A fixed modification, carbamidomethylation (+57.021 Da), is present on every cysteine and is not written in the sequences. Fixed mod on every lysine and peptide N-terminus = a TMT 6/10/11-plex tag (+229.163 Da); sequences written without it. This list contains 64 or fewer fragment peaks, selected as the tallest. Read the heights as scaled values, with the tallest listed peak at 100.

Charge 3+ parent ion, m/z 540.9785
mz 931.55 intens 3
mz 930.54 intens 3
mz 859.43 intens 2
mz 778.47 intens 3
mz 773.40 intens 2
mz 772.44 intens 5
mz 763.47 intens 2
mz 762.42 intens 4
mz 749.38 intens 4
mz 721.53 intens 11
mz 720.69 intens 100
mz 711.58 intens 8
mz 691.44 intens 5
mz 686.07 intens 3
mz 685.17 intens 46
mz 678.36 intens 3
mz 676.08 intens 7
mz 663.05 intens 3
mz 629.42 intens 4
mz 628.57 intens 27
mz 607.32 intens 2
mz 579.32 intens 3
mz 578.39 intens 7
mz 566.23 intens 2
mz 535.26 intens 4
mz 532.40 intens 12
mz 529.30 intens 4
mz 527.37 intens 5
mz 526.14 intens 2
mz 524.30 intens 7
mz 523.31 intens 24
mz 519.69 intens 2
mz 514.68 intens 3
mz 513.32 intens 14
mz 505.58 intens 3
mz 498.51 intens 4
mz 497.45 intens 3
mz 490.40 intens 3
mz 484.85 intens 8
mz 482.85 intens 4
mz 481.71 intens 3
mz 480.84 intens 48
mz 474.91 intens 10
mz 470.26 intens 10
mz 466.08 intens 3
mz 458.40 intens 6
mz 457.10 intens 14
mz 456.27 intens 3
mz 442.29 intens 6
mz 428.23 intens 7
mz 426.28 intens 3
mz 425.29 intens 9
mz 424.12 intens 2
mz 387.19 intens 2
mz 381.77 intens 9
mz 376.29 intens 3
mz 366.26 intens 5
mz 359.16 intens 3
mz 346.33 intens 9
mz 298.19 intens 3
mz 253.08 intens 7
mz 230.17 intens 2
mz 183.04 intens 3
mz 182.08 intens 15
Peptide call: ANYLASPPLVIAY
Probability: 0.90
Mods: only the fixed ones
Calculated mass: 1619.9126 Da
Precursor mass error: +0.7 ppm
Matched intensity: 49%
Backbone bonds with an ion: 6 of 12
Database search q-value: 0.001
Protein match: Cytoplasmic aconitate hydratase (ACO1, P21399)
Location: 548-560
Protein's organism: Homo sapiens
Marked peaks:
182.08 y1
253.08 y2
346.33 b4++
366.26 y3
381.77 b5++
425.29 b6++
513.32 b8-H2O++ or y10-H2O++
628.57 b10++
685.17 b11++
691.44 b4
720.69 b12++
762.42 b5
763.47 b5 M+1
772.44 y7
773.40 y7 M+1
859.43 y8
930.54 y9
931.55 y9 M+1

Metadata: The specimen is from Homo sapiens. Sample conditions: fraction: 18. Peptides were produced with trypsin as the protease. Mass spectrometer: Orbitrap Fusion Lumos. Fragmentation method: CID. The fragment scans are low resolution (about ±0.5 m/z).